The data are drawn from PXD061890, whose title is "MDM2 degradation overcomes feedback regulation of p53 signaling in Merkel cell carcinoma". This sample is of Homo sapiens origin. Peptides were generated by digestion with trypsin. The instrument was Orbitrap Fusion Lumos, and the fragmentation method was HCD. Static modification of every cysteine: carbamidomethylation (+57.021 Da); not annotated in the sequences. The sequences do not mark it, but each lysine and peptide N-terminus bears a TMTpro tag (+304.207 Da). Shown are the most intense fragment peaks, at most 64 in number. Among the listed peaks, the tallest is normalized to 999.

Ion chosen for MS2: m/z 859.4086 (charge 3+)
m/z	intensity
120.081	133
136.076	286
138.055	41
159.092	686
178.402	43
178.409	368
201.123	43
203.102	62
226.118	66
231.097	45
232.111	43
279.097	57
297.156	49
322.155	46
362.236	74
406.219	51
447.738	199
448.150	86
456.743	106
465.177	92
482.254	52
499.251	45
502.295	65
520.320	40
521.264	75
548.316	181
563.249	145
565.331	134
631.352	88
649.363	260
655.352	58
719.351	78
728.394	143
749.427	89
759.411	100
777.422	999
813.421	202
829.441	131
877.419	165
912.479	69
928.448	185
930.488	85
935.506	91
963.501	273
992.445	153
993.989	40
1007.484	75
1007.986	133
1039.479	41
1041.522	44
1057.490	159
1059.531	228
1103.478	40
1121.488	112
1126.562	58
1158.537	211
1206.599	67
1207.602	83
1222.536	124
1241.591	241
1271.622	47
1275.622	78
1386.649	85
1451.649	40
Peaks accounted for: 136.076: immonium Y, 159.092: immonium W, 203.102: y2-CH4SO, 226.118: PQ internal, 231.097: TE internal, 279.097: YD internal, 297.156: PQA internal, 362.236: b1, 465.177: WYD internal, 499.251: y5-CH4SO, 520.320: a2, 548.316: b2, 563.249: y5, 631.352: b3-H2O, 649.363: b3, 655.352: y6-CH4SO, 719.351: y6, 749.427: a4, 759.411: b4-H2O, 777.422: b4, 813.421: y8-CH4SO, 877.419: y8, 928.448: y9-CH4SO, 935.506: a5, 963.501: b5, 992.445: y9, 1007.484: b14 2+, 1007.986: b14 2+ isotope, 1057.490: y10-CH4SO, 1103.478: y10-H2O, 1121.488: y10, 1126.562: b6, 1158.537: y11-CH4SO, 1222.536: y11, 1241.591: b7, 1271.622: y12-CH4SO, 1386.649: y13-CH4SO
Sequence: GWTQWYDLTEDGTRPQAM(ox)T
Assignment confidence: 99%
Theoretical neutral mass: 2575.1974 Da; Share of listed intensity explained: 70%; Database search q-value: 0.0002; Measured neutral mass: 2575.204 Da; Order not shown by the fragments: G12-T13, P15-T19